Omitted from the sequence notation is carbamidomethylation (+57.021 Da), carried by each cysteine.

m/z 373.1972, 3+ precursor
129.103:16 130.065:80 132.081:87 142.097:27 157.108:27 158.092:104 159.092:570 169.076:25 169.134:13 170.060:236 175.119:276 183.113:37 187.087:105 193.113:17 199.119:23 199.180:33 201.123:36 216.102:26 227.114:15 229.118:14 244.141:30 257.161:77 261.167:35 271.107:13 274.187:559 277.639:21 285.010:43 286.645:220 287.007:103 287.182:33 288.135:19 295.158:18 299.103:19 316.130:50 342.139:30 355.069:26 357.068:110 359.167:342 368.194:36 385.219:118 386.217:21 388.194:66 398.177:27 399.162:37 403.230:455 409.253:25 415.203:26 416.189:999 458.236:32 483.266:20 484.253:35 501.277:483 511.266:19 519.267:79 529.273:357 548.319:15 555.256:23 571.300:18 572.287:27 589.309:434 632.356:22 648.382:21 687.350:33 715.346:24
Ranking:
#1 RSDGLWEVR (confident)
Formula: C48H76N16O15; From protein: Cholesterol oxidase (choD, P9WMV9); Residues: 236-244; Protein's organism: Mycobacterium tuberculosis
Fragment assignments: 157.108 -> y1-H2O; 158.092 -> y1-NH3; 159.092 -> immonium W; 175.119 -> y1; 193.113 -> y3-H2O²⁺; 201.123 -> internal EV-CO; 227.114 -> b2-NH3; 229.118 -> internal EV; 244.141 -> b2; 257.161 -> y2-NH3; 274.187 -> y2; 286.645 -> y4-NH3²⁺; 288.135 -> internal WE-CO; 295.158 -> y4²⁺; 316.130 -> internal WE; 342.139 -> b3-NH3; 359.167 -> b3; 385.219 -> y3-H2O; 386.217 -> y3-H2O iso1; 388.194 -> a4; 398.177 -> b4-H2O; 399.162 -> b4-NH3; 403.230 -> y3; 415.203 -> internal WEV; 416.189 -> b4; 501.277 -> a5; 511.266 -> b5-H2O; 529.273 -> b5; 571.300 -> y4-H2O; 572.287 -> y4-NH3; 589.309 -> y4; 687.350 -> a6; 715.346 -> b6

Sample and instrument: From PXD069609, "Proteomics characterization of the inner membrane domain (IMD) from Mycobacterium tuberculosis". The sample was taken from Mycobacterium tuberculosis TBR27. Conditions of this sample: material: inner membrane domain fraction; medium: Middlebrook 7H9 with OADC. Protein digestion was performed with trypsin. Acquired on Q Exactive.